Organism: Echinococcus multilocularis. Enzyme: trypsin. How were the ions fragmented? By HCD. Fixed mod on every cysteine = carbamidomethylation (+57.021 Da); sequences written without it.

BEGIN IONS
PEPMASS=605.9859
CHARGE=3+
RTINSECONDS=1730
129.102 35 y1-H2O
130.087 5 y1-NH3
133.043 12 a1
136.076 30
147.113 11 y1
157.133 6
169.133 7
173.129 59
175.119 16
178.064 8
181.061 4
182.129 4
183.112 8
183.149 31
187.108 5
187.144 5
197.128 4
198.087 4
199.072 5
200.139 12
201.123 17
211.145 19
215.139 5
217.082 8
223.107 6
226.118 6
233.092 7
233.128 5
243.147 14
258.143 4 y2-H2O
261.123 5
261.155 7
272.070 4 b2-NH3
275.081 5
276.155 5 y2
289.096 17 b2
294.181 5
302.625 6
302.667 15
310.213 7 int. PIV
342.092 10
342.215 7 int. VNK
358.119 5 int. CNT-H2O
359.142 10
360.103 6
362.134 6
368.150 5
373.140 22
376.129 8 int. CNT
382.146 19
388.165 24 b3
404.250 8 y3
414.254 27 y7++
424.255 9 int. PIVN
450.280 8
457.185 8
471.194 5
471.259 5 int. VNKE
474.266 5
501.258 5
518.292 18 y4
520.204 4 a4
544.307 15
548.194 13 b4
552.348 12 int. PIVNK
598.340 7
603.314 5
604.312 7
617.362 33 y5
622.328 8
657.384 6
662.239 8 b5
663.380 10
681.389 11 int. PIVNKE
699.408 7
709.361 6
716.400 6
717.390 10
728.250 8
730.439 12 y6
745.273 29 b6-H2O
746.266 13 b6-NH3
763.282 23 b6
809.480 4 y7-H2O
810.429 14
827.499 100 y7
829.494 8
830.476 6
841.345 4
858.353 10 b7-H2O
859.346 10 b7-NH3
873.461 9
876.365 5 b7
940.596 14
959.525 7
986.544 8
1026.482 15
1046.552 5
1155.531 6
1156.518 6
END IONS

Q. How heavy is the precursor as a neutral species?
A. 1814.936 Da, which is the difference m/z − 1.00728 multiplied by 3.

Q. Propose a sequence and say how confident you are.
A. {"CQVCNTIIPIVNKEK": "99%"}
Likely interfering peptide: SLEDDVESETSGDFKR (3+, m/z 605.27): 175.12 = y1, 201.12 = b2, 450.28 = y3, 622.33 = y5, 709.36 = y6, 1026.48 = y9, 1155.53 = y10